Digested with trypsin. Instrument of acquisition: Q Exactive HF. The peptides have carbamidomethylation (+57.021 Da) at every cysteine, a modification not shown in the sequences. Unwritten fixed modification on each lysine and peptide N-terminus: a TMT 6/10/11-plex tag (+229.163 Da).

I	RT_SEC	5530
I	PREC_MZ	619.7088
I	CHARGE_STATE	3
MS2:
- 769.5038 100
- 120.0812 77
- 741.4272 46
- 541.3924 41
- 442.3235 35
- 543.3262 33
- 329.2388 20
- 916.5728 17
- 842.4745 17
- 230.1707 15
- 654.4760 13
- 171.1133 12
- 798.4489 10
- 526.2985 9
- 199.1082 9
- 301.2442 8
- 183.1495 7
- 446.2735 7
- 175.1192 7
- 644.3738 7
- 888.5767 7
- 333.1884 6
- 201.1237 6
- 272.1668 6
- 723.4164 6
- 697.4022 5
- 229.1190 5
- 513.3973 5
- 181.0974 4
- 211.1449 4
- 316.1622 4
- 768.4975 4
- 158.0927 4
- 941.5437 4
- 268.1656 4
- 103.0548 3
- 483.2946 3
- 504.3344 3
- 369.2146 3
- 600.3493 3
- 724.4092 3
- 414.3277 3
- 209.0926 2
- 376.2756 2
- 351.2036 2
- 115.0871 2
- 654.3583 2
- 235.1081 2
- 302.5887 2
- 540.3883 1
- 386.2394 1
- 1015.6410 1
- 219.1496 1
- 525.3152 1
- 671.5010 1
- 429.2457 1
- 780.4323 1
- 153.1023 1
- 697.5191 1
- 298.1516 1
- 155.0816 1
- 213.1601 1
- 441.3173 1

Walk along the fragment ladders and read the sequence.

Neutral mass 1856.105 Da (precursor m/z 619.7088, 3+).

In the y series, reading runs from the C-terminus and begins at water plus a proton (19.018):
y1 175.1192: +156.1014 = R
y3 333.1884: +158.0692 = tentatively A + S, or G + T, order unknown
y4 446.2735: +113.0851 = L/I
y5 543.3262: +97.0527 = P
y6 644.3738: +101.0476 = T
y7 741.4272: +97.0534 = P
y8 842.4745: +101.0473 = T
y9 941.5437: +99.0692 = V
What remains between the final y ion and the whole peptide (MH+)? 915.57 = an unresolved gap

b ladder, starting at 1.007 for a proton, read from the N-terminus:
b1 329.2388: +328.2315 = V with the terminal +229.16
b2 442.3235: +113.0847 = L/I
b3 541.3924: +99.0689 = V
b4 654.4760: +113.0836 = L/I
b5 769.5038: +115.0278 = D
b6 916.5728: +147.0690 = F
b7 1015.6410: +99.0682 = V

So far the sequence reads VLVLDFVTPTPL<158.0692>R, with masses in place of the unread parts. Each L may be isoleucine.

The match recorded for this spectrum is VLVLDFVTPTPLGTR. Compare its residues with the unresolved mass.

The gap of 158.0692 is GT, calculated 158.069.
The peptide's calculated mass is 1856.097 Da.

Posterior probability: 0.99
Fragment matches:
immonium F: 120.0812
y1-17: 158.0927
LG internal: 171.1133
y1: 175.1192
TP-18 internal: 181.0974
PL-28 internal: 183.1495
TP internal: 199.1082
VT internal: 201.1237
PL internal: 211.1449
LV internal: 213.1601
LD internal: 229.1190
intact tag: 230.1707
PLG internal: 268.1656
y5^2: 272.1668
a1: 301.2442
y3-17: 316.1622
b1: 329.2388
y3: 333.1884
TPLG internal: 369.2146
a2: 414.3277
y4-17: 429.2457
b2: 442.3235
y4: 446.2735
a3: 513.3973
y5-18: 525.3152
y5-17: 526.2985
b3: 541.3924
y5: 543.3262
y6: 644.3738
b4: 654.4760
y7-18: 723.4164
y7: 741.4272
b5: 769.5038
y8: 842.4745
a6: 888.5767
b6: 916.5728
y9: 941.5437
b7: 1015.6410